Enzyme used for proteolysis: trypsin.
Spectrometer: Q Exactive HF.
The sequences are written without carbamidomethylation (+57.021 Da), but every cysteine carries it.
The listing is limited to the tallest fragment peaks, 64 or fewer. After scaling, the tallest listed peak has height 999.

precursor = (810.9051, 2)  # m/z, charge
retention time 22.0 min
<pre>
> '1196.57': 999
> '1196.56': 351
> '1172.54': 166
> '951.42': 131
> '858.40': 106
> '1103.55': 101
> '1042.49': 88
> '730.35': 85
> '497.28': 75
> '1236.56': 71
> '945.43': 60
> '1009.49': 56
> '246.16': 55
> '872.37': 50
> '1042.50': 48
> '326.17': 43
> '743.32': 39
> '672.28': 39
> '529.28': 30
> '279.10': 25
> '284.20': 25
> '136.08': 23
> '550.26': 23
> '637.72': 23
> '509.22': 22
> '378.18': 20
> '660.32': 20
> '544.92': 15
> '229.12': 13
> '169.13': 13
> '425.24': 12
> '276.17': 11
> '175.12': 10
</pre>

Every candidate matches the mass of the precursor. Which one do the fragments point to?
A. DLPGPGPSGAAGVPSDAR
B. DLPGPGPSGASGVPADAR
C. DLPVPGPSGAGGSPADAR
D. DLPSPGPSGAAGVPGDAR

Answer: C
Matched b and y fragment ions: 4 for A, 5 for B, 12 for C and 4 for D.

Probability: 0.99
Explained peaks: y1 +R at 175.12, y2 +A at 246.16, y5 +PAD at 529.28, y8 +GGS at 730.35, y10 +GA at 858.40, y11 +S at 945.43, y12 +P at 1042.50, y13²⁺ +G at 550.26, y14 +P at 1196.57, b2 +DL at 229.12, b3 +P at 326.17, b4 +V at 425.24